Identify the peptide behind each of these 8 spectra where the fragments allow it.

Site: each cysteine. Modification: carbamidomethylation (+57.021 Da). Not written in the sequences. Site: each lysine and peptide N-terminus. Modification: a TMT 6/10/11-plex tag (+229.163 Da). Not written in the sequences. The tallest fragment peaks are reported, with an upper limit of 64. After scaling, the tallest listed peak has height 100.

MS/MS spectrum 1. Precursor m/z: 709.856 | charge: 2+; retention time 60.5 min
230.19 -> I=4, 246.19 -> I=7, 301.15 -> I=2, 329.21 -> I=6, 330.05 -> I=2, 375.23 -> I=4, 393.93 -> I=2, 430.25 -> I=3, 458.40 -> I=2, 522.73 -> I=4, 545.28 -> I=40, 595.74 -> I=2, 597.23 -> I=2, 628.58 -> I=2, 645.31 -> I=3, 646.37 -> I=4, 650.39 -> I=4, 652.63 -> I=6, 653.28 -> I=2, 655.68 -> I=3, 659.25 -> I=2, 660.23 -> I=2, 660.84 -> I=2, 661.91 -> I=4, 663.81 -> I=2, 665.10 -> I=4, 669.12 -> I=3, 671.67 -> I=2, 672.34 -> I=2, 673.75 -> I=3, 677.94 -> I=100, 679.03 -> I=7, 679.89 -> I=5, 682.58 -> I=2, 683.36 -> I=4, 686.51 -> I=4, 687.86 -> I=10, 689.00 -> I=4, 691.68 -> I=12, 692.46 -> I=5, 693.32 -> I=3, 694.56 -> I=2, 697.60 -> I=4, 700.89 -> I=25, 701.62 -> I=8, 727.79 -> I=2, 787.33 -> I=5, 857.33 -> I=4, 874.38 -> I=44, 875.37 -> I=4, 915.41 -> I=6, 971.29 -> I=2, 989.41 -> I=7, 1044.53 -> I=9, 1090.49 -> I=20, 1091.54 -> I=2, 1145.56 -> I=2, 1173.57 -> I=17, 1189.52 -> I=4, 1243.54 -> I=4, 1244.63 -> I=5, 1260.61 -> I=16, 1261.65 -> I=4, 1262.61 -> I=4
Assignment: VTDNQQEEAR
Chance of being right: 99%
Labelled peaks:
246.19  y_2
301.15  a_1
329.21  b_1
375.23  y_3
430.25  b_2
545.28  b_3
659.25  b_4
700.89  parent-H2O++
701.62  parent-NH3++
787.33  b_5
857.33  y_7-NH3
874.38  y_7
875.37  y_7 13C
915.41  b_6
989.41  y_8
1044.53  b_7
1090.49  y_9
1091.54  y_9 13C
1173.57  b_8
1244.63  b_9

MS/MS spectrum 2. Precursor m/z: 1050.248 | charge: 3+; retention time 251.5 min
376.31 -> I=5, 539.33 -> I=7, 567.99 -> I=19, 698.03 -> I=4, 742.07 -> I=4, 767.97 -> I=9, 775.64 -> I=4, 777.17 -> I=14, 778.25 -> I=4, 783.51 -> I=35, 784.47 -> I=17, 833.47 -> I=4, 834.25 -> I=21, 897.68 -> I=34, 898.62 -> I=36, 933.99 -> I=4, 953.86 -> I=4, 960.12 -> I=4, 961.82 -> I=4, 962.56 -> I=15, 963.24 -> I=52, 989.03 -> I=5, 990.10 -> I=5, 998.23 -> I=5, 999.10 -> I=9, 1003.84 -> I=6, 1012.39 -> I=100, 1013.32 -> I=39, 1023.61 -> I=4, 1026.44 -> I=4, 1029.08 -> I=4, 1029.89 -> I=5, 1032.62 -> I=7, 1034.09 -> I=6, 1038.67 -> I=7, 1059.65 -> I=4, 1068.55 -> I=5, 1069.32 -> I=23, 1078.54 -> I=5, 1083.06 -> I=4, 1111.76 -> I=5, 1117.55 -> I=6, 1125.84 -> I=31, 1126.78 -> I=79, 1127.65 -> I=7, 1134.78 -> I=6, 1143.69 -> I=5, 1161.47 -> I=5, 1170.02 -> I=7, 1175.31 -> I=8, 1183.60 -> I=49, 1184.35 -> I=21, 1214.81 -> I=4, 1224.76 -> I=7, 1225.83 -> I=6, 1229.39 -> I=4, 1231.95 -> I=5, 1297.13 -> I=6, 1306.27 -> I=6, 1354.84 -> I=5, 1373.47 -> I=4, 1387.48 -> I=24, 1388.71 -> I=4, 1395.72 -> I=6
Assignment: TMSKLDFLSALEEVIDN(+0.98)PFYK
Chance of being right: 75%
Alternative assignments: TMSKLDFLSALEEVIDNPFYK with an M+1 precursor (15%)
Either deamidation, or the instrument picked a heavier isotope.
Labelled peaks (best match):
376.31  y_1
539.33  y_2
567.99  b_6++
698.03  b_8++
767.97  b_10-H2O++
777.17  b_10++
783.51  y_4
784.47  y_4 13C
833.47  b_11++
898.62  y_5
962.56  b_13++
999.10  y_15-H2O++
1012.39  b_14++
1068.55  b_15++
1125.84  b_16++
1126.78  y_7
1127.65  y_7 13C
1134.78  b_6
1183.60  b_17++
1354.84  y_9
1387.48  b_20++

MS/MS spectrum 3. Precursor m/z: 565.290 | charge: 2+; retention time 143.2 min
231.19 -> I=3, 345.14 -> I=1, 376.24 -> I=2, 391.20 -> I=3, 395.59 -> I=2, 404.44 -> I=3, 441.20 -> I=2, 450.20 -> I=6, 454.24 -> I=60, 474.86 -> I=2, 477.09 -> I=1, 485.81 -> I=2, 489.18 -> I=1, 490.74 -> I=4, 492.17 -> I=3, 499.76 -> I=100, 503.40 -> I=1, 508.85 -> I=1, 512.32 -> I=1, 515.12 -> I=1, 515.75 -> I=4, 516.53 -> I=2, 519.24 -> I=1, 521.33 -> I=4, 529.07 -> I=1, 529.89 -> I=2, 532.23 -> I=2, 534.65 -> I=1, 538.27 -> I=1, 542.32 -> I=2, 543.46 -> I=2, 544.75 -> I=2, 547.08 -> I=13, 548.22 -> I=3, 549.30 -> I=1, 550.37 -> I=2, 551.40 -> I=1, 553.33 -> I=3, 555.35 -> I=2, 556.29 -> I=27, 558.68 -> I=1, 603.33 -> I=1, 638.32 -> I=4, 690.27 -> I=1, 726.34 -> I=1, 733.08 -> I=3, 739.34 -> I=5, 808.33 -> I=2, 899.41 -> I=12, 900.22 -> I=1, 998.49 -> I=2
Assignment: SSYATCVL
Chance of being right: 99%
Labelled peaks:
231.19  y_2
391.20  y_3
492.17  y_4
556.29  parent-H2O++
638.32  b_4
739.34  b_5
899.41  b_6
900.22  b_6 13C

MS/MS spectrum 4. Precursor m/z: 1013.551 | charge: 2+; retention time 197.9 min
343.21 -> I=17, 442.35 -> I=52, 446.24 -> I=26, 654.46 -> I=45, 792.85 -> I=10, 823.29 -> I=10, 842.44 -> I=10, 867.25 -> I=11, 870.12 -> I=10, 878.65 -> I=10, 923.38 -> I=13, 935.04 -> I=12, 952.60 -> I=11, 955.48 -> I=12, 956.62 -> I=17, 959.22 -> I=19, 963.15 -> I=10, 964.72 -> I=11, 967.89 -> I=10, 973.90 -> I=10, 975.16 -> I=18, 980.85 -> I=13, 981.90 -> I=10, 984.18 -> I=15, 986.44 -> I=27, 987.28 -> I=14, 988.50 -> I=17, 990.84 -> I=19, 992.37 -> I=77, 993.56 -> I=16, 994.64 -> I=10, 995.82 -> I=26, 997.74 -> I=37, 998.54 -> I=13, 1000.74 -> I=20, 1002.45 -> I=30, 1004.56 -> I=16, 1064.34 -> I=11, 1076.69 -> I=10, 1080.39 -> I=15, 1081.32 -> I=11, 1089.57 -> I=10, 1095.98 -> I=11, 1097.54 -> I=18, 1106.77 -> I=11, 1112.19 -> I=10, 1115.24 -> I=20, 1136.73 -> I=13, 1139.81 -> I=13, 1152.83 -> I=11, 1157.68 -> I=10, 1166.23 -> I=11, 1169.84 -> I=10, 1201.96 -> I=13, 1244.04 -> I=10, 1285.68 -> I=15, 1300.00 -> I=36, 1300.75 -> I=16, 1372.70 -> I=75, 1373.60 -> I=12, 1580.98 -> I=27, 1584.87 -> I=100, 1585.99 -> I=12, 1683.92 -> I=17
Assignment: LVPDSGPEQSLLDASLR
Chance of being right: 75%
Labelled peaks:
343.21  b_1
442.35  b_2
446.24  y_4
654.46  b_4
792.85  y_15++
842.44  y_16++
1002.45  y_9
1004.56  parent-H2O++
1285.68  y_12
1372.70  y_13
1373.60  y_13 13C
1580.98  b_13
1584.87  y_15
1585.99  y_15 13C
1683.92  y_16

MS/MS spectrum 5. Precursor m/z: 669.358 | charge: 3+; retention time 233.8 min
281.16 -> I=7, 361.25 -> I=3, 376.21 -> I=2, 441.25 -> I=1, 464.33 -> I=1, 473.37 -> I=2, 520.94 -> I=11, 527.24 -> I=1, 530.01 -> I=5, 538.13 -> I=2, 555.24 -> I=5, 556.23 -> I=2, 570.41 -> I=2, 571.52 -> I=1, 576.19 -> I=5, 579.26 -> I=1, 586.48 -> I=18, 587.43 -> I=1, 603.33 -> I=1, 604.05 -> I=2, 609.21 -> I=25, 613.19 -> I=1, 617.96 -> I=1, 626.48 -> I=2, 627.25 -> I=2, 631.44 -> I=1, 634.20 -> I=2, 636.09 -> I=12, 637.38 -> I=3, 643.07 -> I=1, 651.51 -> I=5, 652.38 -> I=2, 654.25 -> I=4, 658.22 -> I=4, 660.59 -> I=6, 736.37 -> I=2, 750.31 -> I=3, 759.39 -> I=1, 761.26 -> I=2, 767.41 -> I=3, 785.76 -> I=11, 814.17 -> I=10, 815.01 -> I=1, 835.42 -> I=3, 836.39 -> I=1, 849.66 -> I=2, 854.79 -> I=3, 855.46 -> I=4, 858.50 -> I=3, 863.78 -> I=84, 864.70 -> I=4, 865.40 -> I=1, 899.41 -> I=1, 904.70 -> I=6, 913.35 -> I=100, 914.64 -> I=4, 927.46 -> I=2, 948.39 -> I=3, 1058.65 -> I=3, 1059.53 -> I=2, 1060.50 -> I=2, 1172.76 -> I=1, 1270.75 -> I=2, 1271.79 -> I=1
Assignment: EEVGDVSILVNNAGVVY
Chance of being right: 90%
Labelled peaks:
281.16  y_2
520.94  b_8-H2O++
530.01  b_8++
586.48  b_9++
636.09  b_10++
736.37  y_7
785.76  b_13++
814.17  b_14++
835.42  y_8
836.39  y_8 13C
858.50  b_6
863.78  b_15++
913.35  b_16++
948.39  y_9
1058.65  b_8
1059.53  b_8 13C

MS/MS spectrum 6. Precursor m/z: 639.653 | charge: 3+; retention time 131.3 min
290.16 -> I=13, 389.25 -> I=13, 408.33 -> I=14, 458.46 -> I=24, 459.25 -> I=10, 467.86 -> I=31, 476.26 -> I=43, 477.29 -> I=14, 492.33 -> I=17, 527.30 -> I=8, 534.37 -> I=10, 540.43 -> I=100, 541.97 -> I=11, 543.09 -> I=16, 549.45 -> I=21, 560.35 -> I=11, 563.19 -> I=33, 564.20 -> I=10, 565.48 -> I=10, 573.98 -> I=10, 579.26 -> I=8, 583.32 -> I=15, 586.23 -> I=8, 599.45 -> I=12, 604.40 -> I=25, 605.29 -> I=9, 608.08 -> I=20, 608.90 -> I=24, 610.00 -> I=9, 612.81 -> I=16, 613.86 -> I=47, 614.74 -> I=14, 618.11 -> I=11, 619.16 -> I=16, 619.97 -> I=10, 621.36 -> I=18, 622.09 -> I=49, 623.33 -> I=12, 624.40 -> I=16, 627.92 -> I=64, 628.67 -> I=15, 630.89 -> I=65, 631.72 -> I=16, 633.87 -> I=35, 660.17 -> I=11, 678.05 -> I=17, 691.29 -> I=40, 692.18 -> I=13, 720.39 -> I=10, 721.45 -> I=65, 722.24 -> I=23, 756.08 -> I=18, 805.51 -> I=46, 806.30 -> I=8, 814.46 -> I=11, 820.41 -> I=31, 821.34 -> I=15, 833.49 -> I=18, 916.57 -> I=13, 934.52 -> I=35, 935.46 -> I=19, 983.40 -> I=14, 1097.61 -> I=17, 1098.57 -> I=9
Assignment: LM(+15.99)ETLTYEQSSVDR
Chance of being right: 99%
Labelled peaks:
290.16  y_2
389.25  y_3
476.26  y_4
477.29  y_4 13C
492.33  y_8++
540.43  b_7-H2O++
543.09  y_9++
549.45  b_7++
563.19  y_5
564.20  y_5 13C
599.45  y_10++
613.86  b_8++
633.87  parent-H2O+++
678.05  b_9++
691.29  y_6
692.18  y_6 13C
720.39  b_4
721.45  b_10++
756.08  b_11-H2O++
805.51  b_12-H2O++ or a_5
814.46  b_12++
820.41  y_7
821.34  y_7 13C
833.49  b_5
934.52  b_6
935.46  b_6 13C
983.40  y_8
1097.61  b_7
1098.57  b_7 13C

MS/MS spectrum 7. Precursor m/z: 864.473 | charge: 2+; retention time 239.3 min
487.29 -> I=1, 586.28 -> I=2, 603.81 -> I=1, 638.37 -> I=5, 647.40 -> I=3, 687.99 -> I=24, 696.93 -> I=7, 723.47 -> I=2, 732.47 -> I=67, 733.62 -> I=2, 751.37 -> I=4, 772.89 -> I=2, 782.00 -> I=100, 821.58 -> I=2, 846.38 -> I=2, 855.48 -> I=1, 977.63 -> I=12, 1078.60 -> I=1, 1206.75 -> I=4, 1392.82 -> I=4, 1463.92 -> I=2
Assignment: YVSLEGVTQSVAVF
Chance of being right: 90%
Labelled peaks:
751.37  y_7
821.58  b_5
977.63  b_7
1078.60  b_8
1206.75  b_9
1392.82  b_11
1463.92  b_12

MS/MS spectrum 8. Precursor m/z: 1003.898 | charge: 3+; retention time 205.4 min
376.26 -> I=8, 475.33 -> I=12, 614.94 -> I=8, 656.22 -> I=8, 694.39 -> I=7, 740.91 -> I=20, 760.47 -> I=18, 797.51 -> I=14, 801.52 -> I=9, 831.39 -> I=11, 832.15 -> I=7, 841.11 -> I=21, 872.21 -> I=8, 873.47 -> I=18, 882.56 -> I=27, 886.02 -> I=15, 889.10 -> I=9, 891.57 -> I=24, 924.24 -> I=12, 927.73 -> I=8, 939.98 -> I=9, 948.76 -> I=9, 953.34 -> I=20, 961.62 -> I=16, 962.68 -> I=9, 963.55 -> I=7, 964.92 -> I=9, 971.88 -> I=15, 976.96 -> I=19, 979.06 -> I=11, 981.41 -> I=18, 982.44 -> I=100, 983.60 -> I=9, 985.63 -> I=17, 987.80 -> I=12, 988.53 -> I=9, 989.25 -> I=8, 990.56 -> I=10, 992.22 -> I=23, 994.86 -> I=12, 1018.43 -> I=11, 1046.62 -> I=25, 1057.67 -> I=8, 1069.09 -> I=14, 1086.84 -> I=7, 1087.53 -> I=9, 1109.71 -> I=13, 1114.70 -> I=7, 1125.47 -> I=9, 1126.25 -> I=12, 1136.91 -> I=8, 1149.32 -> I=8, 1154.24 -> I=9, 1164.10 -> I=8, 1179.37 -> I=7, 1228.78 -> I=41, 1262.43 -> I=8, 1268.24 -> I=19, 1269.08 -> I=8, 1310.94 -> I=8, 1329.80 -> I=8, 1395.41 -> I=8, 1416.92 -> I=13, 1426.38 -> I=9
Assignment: QELRPTLNELGISTPEELGLDKV
Chance of being right: 99%
Labelled peaks:
475.33  y_2
614.94  y_9++
740.91  b_11++
760.47  y_5
797.51  b_12++
841.11  b_13++
873.47  y_6
882.56  b_14-H2O++
891.57  b_14++
939.98  b_15++
985.63  y_7-NH3
1069.09  b_17++
1114.70  y_8-NH3
1154.24  b_19++
1228.78  y_9
1262.43  y_21++
1268.24  b_21++
1310.94  b_9
1329.80  y_10
1416.92  y_11

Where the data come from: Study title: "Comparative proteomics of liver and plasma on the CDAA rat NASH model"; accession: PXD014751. Source organism: Rattus norvegicus. Experimental condition: strain: Han Wistar (RjHan:WI); time: 12 weeks on diet; diet: CDAA and CSAA animals mixed in one TMT plex. Enzyme used for proteolysis: trypsin. How were the spectra acquired? On Orbitrap Fusion Lumos, using CID. Fragments were measured at unit resolution, so match them within 0.5 m/z.